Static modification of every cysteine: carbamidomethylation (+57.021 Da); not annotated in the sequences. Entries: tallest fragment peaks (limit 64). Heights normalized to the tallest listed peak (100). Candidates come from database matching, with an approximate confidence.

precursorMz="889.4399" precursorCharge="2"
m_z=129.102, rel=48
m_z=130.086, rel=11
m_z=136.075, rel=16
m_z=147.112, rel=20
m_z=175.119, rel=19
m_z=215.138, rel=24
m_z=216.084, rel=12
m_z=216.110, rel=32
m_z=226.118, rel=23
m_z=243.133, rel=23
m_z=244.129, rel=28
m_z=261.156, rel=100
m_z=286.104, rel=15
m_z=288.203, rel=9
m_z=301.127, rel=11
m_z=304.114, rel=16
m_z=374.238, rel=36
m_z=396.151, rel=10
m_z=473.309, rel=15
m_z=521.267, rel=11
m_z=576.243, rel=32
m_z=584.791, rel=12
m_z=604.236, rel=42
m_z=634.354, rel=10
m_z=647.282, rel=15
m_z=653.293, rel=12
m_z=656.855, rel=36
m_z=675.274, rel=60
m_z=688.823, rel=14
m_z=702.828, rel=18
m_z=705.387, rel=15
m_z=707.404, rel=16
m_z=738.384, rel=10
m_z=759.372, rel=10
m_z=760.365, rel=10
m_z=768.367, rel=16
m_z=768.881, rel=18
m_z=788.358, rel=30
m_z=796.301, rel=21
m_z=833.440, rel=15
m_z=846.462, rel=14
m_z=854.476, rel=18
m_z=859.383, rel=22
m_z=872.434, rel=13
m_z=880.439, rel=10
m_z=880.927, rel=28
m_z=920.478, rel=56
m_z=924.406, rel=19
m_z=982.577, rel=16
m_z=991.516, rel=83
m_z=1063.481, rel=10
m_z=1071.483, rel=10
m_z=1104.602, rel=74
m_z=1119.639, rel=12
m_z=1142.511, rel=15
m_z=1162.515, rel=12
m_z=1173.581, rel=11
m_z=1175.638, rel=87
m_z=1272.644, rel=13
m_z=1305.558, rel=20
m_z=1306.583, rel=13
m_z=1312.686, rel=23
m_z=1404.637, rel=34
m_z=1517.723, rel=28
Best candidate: LEGDDEHKFAYVINK
Confidence: near certain
Other contenders: none
Molecular formula: C80H120N20O26; Calculated mass: 1776.8683 Da; Mass error: -1.7 ppm; Backbone bonds with an ion: 10 of 14; Source protein: LSU ribosomal protein L31E (QR46_3223, A0A132NT04); Protein's organism: Giardia duodenalis; Stretches of unproven order: L1-E2, G3-E6
Identified fragments: {"147.112": "y1", "261.156": "y2", "374.238": "y3", "473.309": "y4", "707.404": "y6", "854.476": "y7", "982.577": "y8", "1119.639": "y9", "768.367": "y13^2", "243.133": "b2", "796.301": "b7", "924.406": "b8", "1071.483": "b9", "1142.511": "b10", "1305.558": "b11", "653.293": "b11^2", "1404.637": "b12", "702.828": "b12^2", "1517.723": "b13", "759.372": "b13^2", "129.102": "y1-H2O", "130.086": "y1-NH3", "244.129": "y2-NH3", "215.138": "a2", "880.439": "prec-H2O^2", "880.927": "prec-NH3^2", "136.075": "imm. Y"}

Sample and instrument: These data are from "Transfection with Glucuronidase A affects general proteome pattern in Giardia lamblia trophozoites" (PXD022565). The sample was obtained from Giardia duodenalis assemblage B. enzyme=trypsin. Instrument: Q Exactive HF (fragmentation by HCD).